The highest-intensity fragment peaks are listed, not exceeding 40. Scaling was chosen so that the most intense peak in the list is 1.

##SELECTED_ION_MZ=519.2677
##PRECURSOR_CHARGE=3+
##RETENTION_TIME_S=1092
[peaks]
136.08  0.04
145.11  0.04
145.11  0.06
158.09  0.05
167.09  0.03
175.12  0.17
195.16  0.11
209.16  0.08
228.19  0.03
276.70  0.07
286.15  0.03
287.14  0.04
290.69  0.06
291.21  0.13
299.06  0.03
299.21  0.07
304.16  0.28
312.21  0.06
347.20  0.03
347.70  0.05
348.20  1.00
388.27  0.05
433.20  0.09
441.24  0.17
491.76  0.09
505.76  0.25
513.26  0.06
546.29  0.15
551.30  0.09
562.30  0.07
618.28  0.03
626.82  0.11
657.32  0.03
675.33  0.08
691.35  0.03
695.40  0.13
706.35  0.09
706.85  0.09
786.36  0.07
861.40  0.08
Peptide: (+144.10)-K(+144.10)YDE(+57.02)ELEER (90%)
Modified residues: an iTRAQ 4-plex tag on the N-terminus, an iTRAQ 4-plex tag on K1 and carbamidomethylation on E4; Error: +2.8 ppm; Cleavages seen: 8 of 8; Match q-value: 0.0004; Taxon: Homo sapiens; Stretches of unproven order: none
Fragment ions: Imm-Y 136.08; y1-NH3 158.09; y1 175.12; b1++ 209.16; y2-H2O 286.15; y2-NH3 287.14; b2++ 290.69; y2 304.16; b3++ 348.20; y3 433.20; b4++ 441.24; b5++ 505.76; precursor-H2O+++ 513.26; y4 546.29; b6++ 562.30; b7++ 626.82; y5-H2O 657.32; y5 675.33; b8++ 691.35; b3 695.40; y6 861.40

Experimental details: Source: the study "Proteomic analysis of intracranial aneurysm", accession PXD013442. Taxonomy: Homo sapiens. Peptides were produced with trypsin as the protease. The mass spectrometer used was LTQ Orbitrap, with HCD as the fragmentation method.